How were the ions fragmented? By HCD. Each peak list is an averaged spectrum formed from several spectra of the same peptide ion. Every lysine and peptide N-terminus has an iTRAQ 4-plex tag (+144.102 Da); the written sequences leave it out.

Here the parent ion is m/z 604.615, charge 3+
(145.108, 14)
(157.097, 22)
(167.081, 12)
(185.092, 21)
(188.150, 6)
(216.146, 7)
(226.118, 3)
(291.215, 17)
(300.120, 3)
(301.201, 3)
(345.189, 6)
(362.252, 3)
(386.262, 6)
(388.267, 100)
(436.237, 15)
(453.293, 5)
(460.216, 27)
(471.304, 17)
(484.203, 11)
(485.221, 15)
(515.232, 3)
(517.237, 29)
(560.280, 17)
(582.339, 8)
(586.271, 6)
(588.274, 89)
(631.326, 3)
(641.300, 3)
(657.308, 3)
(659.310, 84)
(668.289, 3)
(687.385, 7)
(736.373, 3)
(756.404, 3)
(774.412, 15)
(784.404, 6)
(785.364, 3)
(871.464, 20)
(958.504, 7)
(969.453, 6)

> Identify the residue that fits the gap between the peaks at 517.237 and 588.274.
They sit 71.037 apart, and that matches alanine (A) (residue mass 71.037).

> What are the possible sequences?
- AEDGAAPSPSSET[Phospho]PK (probable)

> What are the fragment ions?
145.108 -> intact tag, 157.097 -> int. PS-CO, 167.081 -> int. PS-H2O, 185.092 -> int. PS, 188.150 -> a_1+, 216.146 -> b_1+, 291.215 -> y_1+, 345.189 -> b_2+, 388.267 -> y_2+, 436.237 -> y_7-H3PO4++, 460.216 -> b_3+, 471.304 -> y_3-H3PO4+, 485.221 -> y_7++, 517.237 -> b_4+, 560.280 -> a_5+, 588.274 -> b_5+, 641.300 -> b_6-H2O+, 659.310 -> b_6+, 687.385 -> y_5-H3PO4+, 774.412 -> y_6-H3PO4+, 871.464 -> y_7-H3PO4+, 958.504 -> y_8-H3PO4+

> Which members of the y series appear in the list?
y1, y2 and y7.

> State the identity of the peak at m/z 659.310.
Peak at m/z 659.310, assigned b_6+: the first 6 residues (AEDGAA), charge 1+.

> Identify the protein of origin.
Myristoylated alanine-rich C-kinase substrate (Marcks, P26645), residues 131 to 145.